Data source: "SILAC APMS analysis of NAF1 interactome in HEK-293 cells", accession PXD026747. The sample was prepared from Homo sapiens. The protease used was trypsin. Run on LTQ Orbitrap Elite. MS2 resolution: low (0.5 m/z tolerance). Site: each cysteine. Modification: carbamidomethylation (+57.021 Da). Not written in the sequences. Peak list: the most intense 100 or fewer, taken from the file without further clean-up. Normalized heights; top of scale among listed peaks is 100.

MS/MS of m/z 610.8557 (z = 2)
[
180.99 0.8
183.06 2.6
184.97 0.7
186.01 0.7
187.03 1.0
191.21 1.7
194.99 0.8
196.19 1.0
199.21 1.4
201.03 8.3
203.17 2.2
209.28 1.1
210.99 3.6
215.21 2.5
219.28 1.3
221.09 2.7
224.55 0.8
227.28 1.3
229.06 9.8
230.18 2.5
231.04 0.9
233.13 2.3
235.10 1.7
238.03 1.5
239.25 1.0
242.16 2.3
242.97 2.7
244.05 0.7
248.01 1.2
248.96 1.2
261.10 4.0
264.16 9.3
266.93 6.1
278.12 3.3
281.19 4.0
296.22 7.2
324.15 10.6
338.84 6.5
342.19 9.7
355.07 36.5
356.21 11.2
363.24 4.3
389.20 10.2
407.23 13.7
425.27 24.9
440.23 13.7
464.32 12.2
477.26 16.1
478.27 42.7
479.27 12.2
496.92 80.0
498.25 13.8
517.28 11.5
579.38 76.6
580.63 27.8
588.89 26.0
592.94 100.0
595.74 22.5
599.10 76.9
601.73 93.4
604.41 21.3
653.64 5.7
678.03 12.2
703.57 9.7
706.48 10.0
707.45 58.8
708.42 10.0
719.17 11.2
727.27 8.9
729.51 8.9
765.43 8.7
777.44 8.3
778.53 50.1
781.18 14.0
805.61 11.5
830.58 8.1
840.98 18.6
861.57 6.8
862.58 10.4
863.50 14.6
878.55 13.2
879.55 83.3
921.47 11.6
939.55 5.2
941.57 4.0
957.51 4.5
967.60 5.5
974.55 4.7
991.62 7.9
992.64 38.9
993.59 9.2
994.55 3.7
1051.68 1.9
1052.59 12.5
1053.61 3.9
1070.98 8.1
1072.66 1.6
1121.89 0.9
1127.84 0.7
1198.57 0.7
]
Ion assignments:
- 201.03: a2
- 210.99: b2-H2O
- 229.06: b2
- 264.16: y2
- 281.19: y5-H2O²⁺
- 324.15: b3-H2O
- 342.19: b3
- 363.24: y3
- 425.27: b4-H2O
- 440.23: y8²⁺
- 464.32: y4
- 496.92: y9²⁺
- 579.38: y5
- 601.73: parent-H2O²⁺
- 707.45: y6
- 708.42: y6 13C
- 778.53: y7
- 861.57: y8-H2O
- 879.55: y8
- 939.55: b9-H2O
- 957.51: b9
- 974.55: y9-H2O
- 992.64: y9
- 993.59: y9 13C
- 1052.59: b10-H2O
Likeliest peptide: EVITAQDTVIK(+4.03)
Match probability: 99%
Mods: a SILAC label on K11
Theoretical neutral mass: 1219.6962 Da
Precursor error: +0.6 ppm
Intensity explained: 47%
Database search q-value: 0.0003
Order not shown by the fragments: E1-V2, I10-K11